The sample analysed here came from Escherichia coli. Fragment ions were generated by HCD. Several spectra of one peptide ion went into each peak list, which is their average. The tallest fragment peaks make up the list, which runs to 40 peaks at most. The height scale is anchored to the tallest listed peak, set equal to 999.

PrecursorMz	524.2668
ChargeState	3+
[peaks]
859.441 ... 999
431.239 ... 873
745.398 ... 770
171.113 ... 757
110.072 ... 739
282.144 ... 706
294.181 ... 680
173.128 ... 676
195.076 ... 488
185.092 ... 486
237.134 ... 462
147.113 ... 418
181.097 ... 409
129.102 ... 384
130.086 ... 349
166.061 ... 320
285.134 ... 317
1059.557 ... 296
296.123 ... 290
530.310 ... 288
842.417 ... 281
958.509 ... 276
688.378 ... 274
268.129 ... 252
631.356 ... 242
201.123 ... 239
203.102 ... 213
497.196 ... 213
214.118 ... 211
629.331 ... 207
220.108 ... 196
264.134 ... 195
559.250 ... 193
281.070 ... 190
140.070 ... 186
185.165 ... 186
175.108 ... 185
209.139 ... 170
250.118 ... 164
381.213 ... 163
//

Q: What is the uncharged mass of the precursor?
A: 1569.779 Da, the result of (m/z minus 1.00728) times 3.

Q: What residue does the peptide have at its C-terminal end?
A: K, that is, lysine.

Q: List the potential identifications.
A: E[-18.0106]TTPTTVNGGTVHFK
Confidence: high, 99%

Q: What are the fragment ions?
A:
859.44 y8
431.24 y3
745.40 y7
110.07 H immonium
294.18 y2
173.13 int TV-CO
195.08 b2-H2O
185.09 a2
237.13 int VH
147.11 y1
129.10 y1-H2O
130.09 y1-NH3
285.13 int HF
1059.56 y10
296.12 b3-H2O
530.31 y4
842.42 y8-NH3
958.51 y9
688.38 y6
631.36 y5
201.12 int TV
203.10 int TT
214.12 int VN
629.33 y12++
175.11 int TT-CO
209.14 int VH-CO

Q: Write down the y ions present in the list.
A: y1, y2, y3, y4, y5, y6, y7, y8, y9, y10 and y12.

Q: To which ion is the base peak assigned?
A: The peak at m/z 859.441 comes from y8, that is, the last 8 residues (NGGTVHFK), charge 1+.

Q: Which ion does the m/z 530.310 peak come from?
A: Peak at m/z 530.310, assigned y4: the last 4 residues (VHFK), charge 1+.